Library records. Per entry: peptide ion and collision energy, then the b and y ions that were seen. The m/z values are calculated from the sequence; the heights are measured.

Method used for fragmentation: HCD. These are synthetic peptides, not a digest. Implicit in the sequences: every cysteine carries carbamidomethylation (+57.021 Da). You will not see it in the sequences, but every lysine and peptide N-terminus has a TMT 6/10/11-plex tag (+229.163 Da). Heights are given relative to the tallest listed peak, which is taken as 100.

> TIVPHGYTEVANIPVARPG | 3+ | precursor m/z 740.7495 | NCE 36
```text
173.092 (5) y2
298.679 (2) y6²⁺
329.193 (3) y3
331.218 (6) b1
389.245 (40) b5²⁺
400.230 (4) y4
417.755 (68) b6²⁺
444.302 (26) b2
499.287 (22) b7²⁺
543.370 (100) b3
549.811 (12) b8²⁺
596.352 (59) y6
614.332 (36) b9²⁺
640.423 (6) b4
663.866 (13) b10²⁺
699.385 (9) b11²⁺
709.436 (9) y7
756.406 (7) b12²⁺
777.482 (10) b5
812.948 (1) b13²⁺
823.478 (15) y8
834.503 (3) b6
894.516 (23) y9
993.584 (11) y10
997.567 (1) b7
1122.627 (7) y11
1223.674 (9) y12
1386.738 (3) y13
1443.759 (6) y14
```

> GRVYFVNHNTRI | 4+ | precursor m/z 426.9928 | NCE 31
```text
222.150 (8) b2²⁺
271.684 (3) b3²⁺
320.680 (21) y5²⁺
353.216 (18) b4²⁺
377.701 (3) y6²⁺
389.251 (15) y3
401.559 (9) b8³⁺
426.750 (57) b5²⁺
439.574 (5) b9³⁺
476.284 (38) b6²⁺
500.770 (3) y8²⁺
503.294 (61) y4
533.306 (100) b7²⁺
582.301 (2) y9²⁺
601.835 (4) b8²⁺
640.353 (15) y5
658.857 (4) b9²⁺
754.395 (6) y6
852.493 (3) b5
853.464 (1) y7
951.561 (2) b6
```

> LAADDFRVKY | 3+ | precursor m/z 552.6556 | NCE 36
```text
343.254 (11) b1
397.758 (2) y4²⁺
414.291 (8) b2
471.292 (100) y5²⁺
485.328 (6) b3
509.780 (2) b7²⁺
528.806 (10) y6²⁺
539.339 (14) y2
600.355 (21) b4
638.407 (16) y3
657.356 (3) y9²⁺
715.382 (75) b5
862.451 (3) b6
```

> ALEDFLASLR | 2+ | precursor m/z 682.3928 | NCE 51
```text
175.119 (45) y1
288.203 (6) y2
301.207 (35) b1
375.235 (4) y3
414.291 (17) b2
446.272 (4) y4
543.334 (15) b3
559.356 (3) y5
658.361 (100) b4
706.425 (11) y6
805.429 (18) b5
821.452 (2) y7
918.513 (3) b6
```

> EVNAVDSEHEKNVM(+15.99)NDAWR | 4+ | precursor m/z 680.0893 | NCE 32
```text
175.119 (11) y1
432.235 (44) y3
458.281 (11) b2
548.942 (44) y11³⁺
566.302 (33) b11³⁺
572.324 (56) b3
604.316 (56) b12³⁺
605.799 (33) b9²⁺
620.967 (44) y13³⁺
637.339 (44) b13³⁺
643.361 (100) b4
661.305 (22) y5
670.320 (22) b10²⁺
686.351 (11) b14³⁺
689.859 (33) y9²⁺
742.430 (22) b5
754.380 (33) y10²⁺
762.707 (44) b16³⁺
786.386 (11) b17³⁺
808.341 (22) y6
822.909 (33) y11²⁺
857.457 (44) b6
930.947 (22) y13²⁺
988.460 (56) y14²⁺
1073.531 (22) b8
```

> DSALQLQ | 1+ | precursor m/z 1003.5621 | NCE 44
```text
147.076 (9) y1
260.160 (2) y2
345.197 (80) b1
432.229 (100) b2
503.266 (71) b3
616.350 (15) b4
744.409 (4) b5
```

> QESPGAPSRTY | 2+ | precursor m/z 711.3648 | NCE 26
```text
283.129 (8) y2
358.229 (33) b1
487.271 (80) b2
570.304 (76) b9²⁺
574.303 (57) b3
620.828 (40) b10²⁺
623.315 (34) y5
694.352 (11) y6
728.378 (16) b5
799.415 (100) b6
848.426 (60) y8
935.458 (81) y9
983.500 (8) b8
1064.501 (45) y10
```

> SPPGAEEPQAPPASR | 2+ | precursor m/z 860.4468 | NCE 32
```text
175.119 (4) y1
317.202 (39) b1
430.241 (1) y4
527.294 (15) y5
568.329 (1) b4
598.331 (3) y6
639.366 (2) b5
653.823 (7) y13²⁺
702.349 (100) y14²⁺
768.409 (5) b6
823.442 (25) y8
897.452 (14) b7
952.485 (7) y9
1081.527 (3) y10
1122.563 (4) b9
1152.564 (1) y11
1193.600 (11) b10
1209.586 (5) y12
1306.639 (11) y13
1403.691 (35) y14
1545.775 (1) b14
```

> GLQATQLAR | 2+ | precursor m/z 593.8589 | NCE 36
```text
175.119 (100) y1
246.156 (10) y2
287.192 (28) b1
359.240 (8) y3
400.276 (28) b2
487.299 (7) y4
528.334 (41) b3
588.346 (9) y5
599.371 (40) b4
659.383 (16) y6
700.419 (31) b5
787.442 (20) y7
828.478 (52) b6
900.526 (9) y8
941.562 (20) b7
1012.599 (19) b8
```